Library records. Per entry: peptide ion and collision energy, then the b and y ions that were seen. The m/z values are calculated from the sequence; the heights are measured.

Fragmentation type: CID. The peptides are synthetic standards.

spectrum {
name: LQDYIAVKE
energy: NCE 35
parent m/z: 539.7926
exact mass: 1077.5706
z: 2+
242.150,29[b2] 276.155,57[y2] 280.176,3[y5++] 357.177,13[b3] 375.224,11[y3]
446.261,27[y4] 466.266,4[b8++] 483.251,15[y8++] 520.240,15[b4] 559.345,14[y5]
633.324,12[b5] 704.361,9[b6] 722.408,17[y6] 803.430,49[b7] 837.435,100[y7]
931.525,9[b8] 965.494,6[y8]
}

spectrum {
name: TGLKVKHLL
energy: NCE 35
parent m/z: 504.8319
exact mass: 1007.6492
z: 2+
159.076,1[b2] 245.186,8[y2] 272.160,3[b3] 369.255,4[y6++] 382.245,19[y3]
382.742,4[b7++] 400.255,6[b4] 425.797,27[y7++] 439.285,100[b8++] 454.308,5[y8++]
499.324,5[b5] 510.340,2[y4] 609.408,10[y5] 627.419,11[b6] 737.503,7[y6]
764.478,3[b7]
}

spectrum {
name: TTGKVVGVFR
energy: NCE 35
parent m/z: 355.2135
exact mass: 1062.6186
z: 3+
175.119,14[y1] 203.103,20[b2] 211.132,2[y3++] 239.642,5[y4++] 289.176,5[y5++]
293.682,11[b6++] 322.187,16[y2] 371.727,2[b8++] 421.256,5[y3] 431.269,100[y8++]
478.277,25[y4] 481.793,27[y9++] 487.287,23[b5] 586.356,2[b6]
}

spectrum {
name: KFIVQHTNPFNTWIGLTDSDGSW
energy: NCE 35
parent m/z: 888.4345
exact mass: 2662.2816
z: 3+
292.129,3[y2] 427.748,2[b7++] 464.178,4[y4] 484.769,8[b8++] 488.323,1[b4]
533.296,2[b9++] 551.210,4[y5] 606.830,9[b10++] 616.382,3[b5] 663.851,9[b11++]
666.237,17[y6] 714.375,14[b12++] 753.441,6[b6] 767.284,29[y7] 807.415,36[b13++]
854.488,10[b7] 863.957,100[b14++] 880.368,3[y8] 892.468,1[b15++] 937.390,34[y9]
949.010,67[b16++] 968.531,2[b8] 999.533,26[b17++] 1024.461,3[y18++] 1050.474,17[y10]
1057.047,9[b18++] 1065.584,2[b9] 1088.490,2[y19++] 1100.563,12[b19++] 1138.024,2[y20++]
1158.076,11[b20++] 1186.587,22[b21++] 1194.566,2[y21++] 1212.652,6[b10] 1230.103,94[b22++]
1236.553,7[y11] 1326.695,5[b11] 1337.601,4[y12] 1451.644,1[y13] 1695.765,1[y15]
}

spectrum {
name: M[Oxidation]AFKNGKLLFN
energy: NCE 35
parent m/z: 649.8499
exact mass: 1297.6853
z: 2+
219.080,18[b2] 280.129,35[y2] 317.700,6[y5++] 333.157,3[b6++] 346.211,3[y6++]
366.148,41[b3] 393.213,9[y3] 403.232,15[y7++] 453.747,12[b8++] 467.279,6[y8++]
494.243,9[b4] 506.297,15[y4] 510.289,32[b9++] 540.814,18[y9++] 576.332,15[y10++]
583.823,100[b10++] 608.286,24[b5] 634.392,12[y5] 665.308,3[b6] 691.414,12[y6]
793.403,26[b7] 805.457,38[y7] 906.487,26[b8] 933.552,32[y8] 1019.571,59[b9]
1080.620,12[y9] 1151.657,3[y10] 1166.639,9[b10]
}

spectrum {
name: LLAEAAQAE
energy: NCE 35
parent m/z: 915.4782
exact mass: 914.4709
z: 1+
298.213,1[b3] 347.156,2[y3] 418.193,2[y4] 427.255,2[b4] 489.230,4[y5]
498.292,9[b5] 569.329,27[b6] 618.273,5[y6] 689.310,8[y7] 697.388,54[b7]
768.425,100[b8]
}

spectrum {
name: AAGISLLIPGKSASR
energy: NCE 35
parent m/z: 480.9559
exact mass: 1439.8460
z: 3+
143.081,3[b2] 200.103,3[b3] 313.187,13[b4] 351.698,10[y7++] 400.219,3[b5]
408.240,13[y8++] 464.782,13[y9++] 513.303,3[b6] 521.324,10[y10++] 564.840,61[y11++]
590.358,2[b13++] 621.382,6[y12++] 626.387,4[b7] 633.874,1[b14++] 649.893,100[y13++]
685.412,5[y14++] 702.389,1[y7] 739.471,2[b8]
}

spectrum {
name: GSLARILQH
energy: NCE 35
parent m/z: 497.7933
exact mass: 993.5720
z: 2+
156.077,32[y1] 284.135,4[y2] 369.224,4[y6++] 397.219,6[y3] 420.259,2[b8++]
425.767,11[y7++] 469.283,3[y8++] 485.283,8[b5] 510.303,3[y4] 598.367,10[b6]
666.405,5[y5] 711.451,36[b7] 737.442,8[y6] 839.510,100[b8] 850.526,2[y7]
}

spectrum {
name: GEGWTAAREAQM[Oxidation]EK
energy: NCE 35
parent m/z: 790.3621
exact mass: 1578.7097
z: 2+
423.191,10[y3] 622.286,20[y5] 697.330,100[y12++] 829.395,20[b8] 907.430,10[y7]
958.438,30[b9] 978.467,20[y8] 1029.475,30[b10] 1049.504,20[y9] 1150.552,20[y10]
1157.533,50[b11] 1304.569,10[b12] 1433.611,20[b13]
}

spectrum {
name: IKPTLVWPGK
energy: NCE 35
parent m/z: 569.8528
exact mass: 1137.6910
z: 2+
242.186,15[b2] 301.187,3[y3] 449.263,15[y8++] 487.266,4[y4] 513.311,3[y9++]
553.371,1[b5] 586.335,2[y5] 652.439,3[b6] 699.419,1[y6] 838.519,3[b7]
897.519,100[y8]
}

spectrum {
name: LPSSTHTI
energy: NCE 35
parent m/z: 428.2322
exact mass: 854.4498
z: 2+
211.144,14[b2] 233.150,4[y2] 298.176,2[b3] 312.161,1[b6++] 323.164,2[y6++]
362.685,48[b7++] 370.208,1[y3] 371.690,100[y7++] 471.256,2[y4] 558.288,4[y5]
623.315,5[b6] 645.320,28[y6] 724.362,4[b7] 742.373,13[y7]
}